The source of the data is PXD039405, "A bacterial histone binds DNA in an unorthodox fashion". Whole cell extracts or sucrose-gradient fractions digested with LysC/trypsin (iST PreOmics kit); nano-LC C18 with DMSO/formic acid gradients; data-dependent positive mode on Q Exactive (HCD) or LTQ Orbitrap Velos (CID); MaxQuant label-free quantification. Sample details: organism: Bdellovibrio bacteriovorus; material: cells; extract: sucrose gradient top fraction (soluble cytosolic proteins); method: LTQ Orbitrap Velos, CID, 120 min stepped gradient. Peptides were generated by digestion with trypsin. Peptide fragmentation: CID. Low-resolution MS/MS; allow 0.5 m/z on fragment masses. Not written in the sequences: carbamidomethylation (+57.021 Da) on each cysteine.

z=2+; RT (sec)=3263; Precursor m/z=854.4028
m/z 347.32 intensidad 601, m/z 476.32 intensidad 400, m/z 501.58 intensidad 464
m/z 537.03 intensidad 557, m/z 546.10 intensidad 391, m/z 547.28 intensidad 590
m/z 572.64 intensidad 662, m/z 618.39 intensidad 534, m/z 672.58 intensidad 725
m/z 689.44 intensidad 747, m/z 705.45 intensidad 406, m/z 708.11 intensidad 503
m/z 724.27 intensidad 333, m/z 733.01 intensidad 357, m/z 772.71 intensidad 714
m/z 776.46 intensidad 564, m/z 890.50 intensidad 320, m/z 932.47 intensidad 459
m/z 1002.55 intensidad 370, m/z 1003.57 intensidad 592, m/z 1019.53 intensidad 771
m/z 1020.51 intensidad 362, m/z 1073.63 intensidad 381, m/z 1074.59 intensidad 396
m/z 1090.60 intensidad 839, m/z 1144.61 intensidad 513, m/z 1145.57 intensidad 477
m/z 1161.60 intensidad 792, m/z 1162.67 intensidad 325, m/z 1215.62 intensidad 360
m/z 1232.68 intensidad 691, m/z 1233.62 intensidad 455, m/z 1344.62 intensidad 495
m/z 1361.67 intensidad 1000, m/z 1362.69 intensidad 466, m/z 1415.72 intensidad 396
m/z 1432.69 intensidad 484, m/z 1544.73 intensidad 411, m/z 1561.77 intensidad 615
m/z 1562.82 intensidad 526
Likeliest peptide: QDRYAAANEAAAEAEK (prob. 99%)
Elemental formula: C70H110N22O28
Theoretical neutral mass: 1706.7860 Da
Precursor mass error: +3.0 ppm
Bonds covered: 13 of 15
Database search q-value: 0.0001
Protein match: Polyribonucleotide nucleotidyltransferase (pnp, Q6MMS2)
Observed mass: 1706.791 Da
Stretches of unproven order: Q1-D2, R3-Y4
Peaks accounted for: y3 at 347.32, y4 at 476.32, y5 at 547.28, y6 at 618.39, y7 at 689.44, b6 at 705.45, y14²⁺ at 733.01, b7 at 776.46, b8 at 890.50, y9 at 932.47, y10 at 1003.57, b9 at 1019.53, b9 isotope at 1020.51, y11 at 1074.59, b10 at 1090.60, y12 at 1145.57, b11 at 1161.60, b11 isotope at 1162.67, b12 at 1232.68, b12 isotope at 1233.62, b13 at 1361.67, b13 isotope at 1362.69, b14 at 1432.69, b15 at 1561.77, b15 isotope at 1562.82